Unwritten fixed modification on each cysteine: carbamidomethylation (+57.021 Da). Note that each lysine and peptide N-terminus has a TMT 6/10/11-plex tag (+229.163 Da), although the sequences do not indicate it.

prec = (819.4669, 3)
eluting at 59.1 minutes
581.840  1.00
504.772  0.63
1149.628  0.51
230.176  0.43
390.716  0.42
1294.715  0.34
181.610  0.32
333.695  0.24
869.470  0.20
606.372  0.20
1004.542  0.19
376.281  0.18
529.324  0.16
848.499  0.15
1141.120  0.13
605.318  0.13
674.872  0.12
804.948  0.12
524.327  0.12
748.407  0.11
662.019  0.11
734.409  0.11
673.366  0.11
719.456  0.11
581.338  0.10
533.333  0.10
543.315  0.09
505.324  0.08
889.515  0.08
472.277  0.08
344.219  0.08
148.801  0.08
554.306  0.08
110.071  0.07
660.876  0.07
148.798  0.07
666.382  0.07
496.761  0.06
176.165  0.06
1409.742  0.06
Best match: NQAFKN(deam)GEFIEITEK (0.99)
Modified residues: deamidation on N6
Chemical formula: C103[13C]12H181N22[15N]3O33
Precursor error: +9.0 ppm
Share of listed intensity explained: 43%
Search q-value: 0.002
Species: Escherichia coli
Order not shown by the fragments: F4-K5, G7-E8
What each peak is:
376.281: y1 +K
505.324: y2 +E
606.372: y3 +T
719.456: y4 +I
848.499: y5 +E
1294.715: y9
1409.742: y10 +N(deam)
344.219: b1 +N
472.277: b2 +Q
543.315: b3 +A
524.327: b5++ +FK
581.840: b6++ +N(deam)
674.872: b8++ +GE
748.407: b9++ +F
804.948: b10++ +I
869.470: b11++ +E
673.366: b4-NH3

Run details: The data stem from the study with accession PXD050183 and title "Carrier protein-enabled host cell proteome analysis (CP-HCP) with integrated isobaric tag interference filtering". Species of origin: Escherichia coli. The sample: strain: DH5-alpha; material: cell lysate digest; medium: LB broth. Peptides were produced with trypsin as the protease. Spectra from Orbitrap Fusion, fragmentation method HCD.